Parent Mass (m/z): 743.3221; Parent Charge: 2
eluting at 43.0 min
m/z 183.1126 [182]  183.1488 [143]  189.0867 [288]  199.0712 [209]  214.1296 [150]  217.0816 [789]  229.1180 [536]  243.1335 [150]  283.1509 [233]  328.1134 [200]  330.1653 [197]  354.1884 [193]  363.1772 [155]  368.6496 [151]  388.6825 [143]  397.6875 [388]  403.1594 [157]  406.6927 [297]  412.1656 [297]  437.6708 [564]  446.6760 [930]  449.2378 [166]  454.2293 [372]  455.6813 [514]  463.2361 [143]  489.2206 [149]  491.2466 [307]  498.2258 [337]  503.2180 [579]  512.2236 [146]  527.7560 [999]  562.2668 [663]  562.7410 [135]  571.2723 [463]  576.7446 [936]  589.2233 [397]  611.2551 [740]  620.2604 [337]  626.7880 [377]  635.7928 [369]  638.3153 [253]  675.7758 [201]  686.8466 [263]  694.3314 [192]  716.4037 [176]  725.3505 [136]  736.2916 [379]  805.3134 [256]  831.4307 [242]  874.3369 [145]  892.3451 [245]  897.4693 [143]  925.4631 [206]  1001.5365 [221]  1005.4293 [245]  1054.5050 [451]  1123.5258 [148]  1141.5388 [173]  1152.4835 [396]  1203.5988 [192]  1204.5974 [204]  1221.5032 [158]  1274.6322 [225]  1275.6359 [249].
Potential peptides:
1) RGS(+79.97)AHFSSLESEV | 0.98
Bonds covered: 8 of 12 | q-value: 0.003 | From protein: Glutamate receptor ionotropic, NMDA 2D (Grin2d, Q03391) | Location: 1311-1323 | Organism: Mus musculus | Neutral mass: 1484.630 Da
What each peak is:
m/z 183.1126 [182][none]  183.1488 [143][none]  189.0867 [288][internal ES-28]  199.0712 [209][internal ES-18]  214.1296 [150][b2]  217.0816 [789][internal ES]  229.1180 [536][y2-18]  243.1335 [150][internal LE]  283.1509 [233][b3-98]  328.1134 [200][none]  330.1653 [197][internal SLE]  354.1884 [193][b4-98]  363.1772 [155][b7-98^2]  368.6496 [151][b6^2]  388.6825 [143][none]  397.6875 [388][none]  403.1594 [157][b7-18^2]  406.6927 [297][b8-98^2]  412.1656 [297][b7^2]  437.6708 [564][none]  446.6760 [930][b8-18^2]  449.2378 [166][none]  454.2293 [372][none]  455.6813 [514][b8^2]  463.2361 [143][b9-98^2]  489.2206 [149][none]  491.2466 [307][b5-98]  498.2258 [337][none]  503.2180 [579][b9-18^2]  512.2236 [146][b9^2]  527.7560 [999][b10-98^2]  562.2668 [663][none]  562.7410 [135][none]  571.2723 [463][b11-98^2]  576.7446 [936][b10^2]  589.2233 [397][b5]  611.2551 [740][b11-18^2]  620.2604 [337][b11^2]  626.7880 [377][none]  635.7928 [369][b12-98^2]  638.3153 [253][b6-98]  675.7758 [201][b12-18^2]  686.8466 [263][none]  694.3314 [192][precursor-98^2]  716.4037 [176][none]  725.3505 [136][b7-98]  736.2916 [379][b6]  805.3134 [256][b7-18]  831.4307 [242][none]  874.3369 [145][none]  892.3451 [245][b8-18]  897.4693 [143][none]  925.4631 [206][b9-98]  1001.5365 [221][none]  1005.4293 [245][b9-18]  1054.5050 [451][b10-98]  1123.5258 [148][none]  1141.5388 [173][b11-98]  1152.4835 [396][b10]  1203.5988 [192][none]  1204.5974 [204][none]  1221.5032 [158][b11-18]  1274.6322 [225][none]  1275.6359 [249][none].

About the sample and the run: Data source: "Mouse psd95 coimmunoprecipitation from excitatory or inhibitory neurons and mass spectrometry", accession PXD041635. Material from Mus musculus was analysed. Sample conditions: genotype: PSD95-GFP knock-in, Cre in vGAT inhibitory neurons; neuron type: inhibitory; extract: GFP nanobody pull-down of PSD95 complexes. The digesting enzyme was trypsin. How were the spectra acquired? On LTQ, using HCD.